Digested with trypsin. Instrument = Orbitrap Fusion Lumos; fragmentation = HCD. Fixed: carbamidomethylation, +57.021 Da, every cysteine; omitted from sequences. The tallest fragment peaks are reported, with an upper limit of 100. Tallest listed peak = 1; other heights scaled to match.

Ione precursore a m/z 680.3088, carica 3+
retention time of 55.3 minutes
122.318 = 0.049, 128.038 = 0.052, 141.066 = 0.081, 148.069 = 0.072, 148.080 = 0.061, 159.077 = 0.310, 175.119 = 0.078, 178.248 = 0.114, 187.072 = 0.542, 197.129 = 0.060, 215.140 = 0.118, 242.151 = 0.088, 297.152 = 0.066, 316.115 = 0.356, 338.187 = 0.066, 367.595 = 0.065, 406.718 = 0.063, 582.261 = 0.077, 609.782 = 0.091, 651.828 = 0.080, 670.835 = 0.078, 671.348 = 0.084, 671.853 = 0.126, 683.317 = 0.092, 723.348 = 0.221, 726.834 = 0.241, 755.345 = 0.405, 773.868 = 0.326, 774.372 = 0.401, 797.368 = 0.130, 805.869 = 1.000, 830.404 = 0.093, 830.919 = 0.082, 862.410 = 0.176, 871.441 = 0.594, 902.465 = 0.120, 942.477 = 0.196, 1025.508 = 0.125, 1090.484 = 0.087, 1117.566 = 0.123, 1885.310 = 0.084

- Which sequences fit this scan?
  GEEITGSFEM[Oxidation]APNKNNER (prob. 99%)

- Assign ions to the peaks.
  175.119 y1 +R, 871.441 y7, 942.477 y8 +A, 609.782 y10 2+ +EM[Oxidation], 683.317 y11 2+ +F, 726.834 y12 2+ +S, 755.345 y13 2+ +G, 805.869 y14 2+ +T, 862.410 y15 2+ +I, 187.072 b2 +GE, 316.115 b3 +E, 723.348 y13-CH4SO 2+, 773.868 y14-CH4SO 2+, 159.077 a2, 197.129 IT-H2O internal, 215.140 IT internal, 774.372 y14-CH4SO 2+ isotope

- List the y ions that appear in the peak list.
  y1, y7, y8, y10, y11, y12, y13, y14 and y15.

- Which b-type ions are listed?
  b2 and b3.

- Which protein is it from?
  Protein arginine N-methyltransferase 1 (prmt-1, Q9U2X0), residues 305 to 322.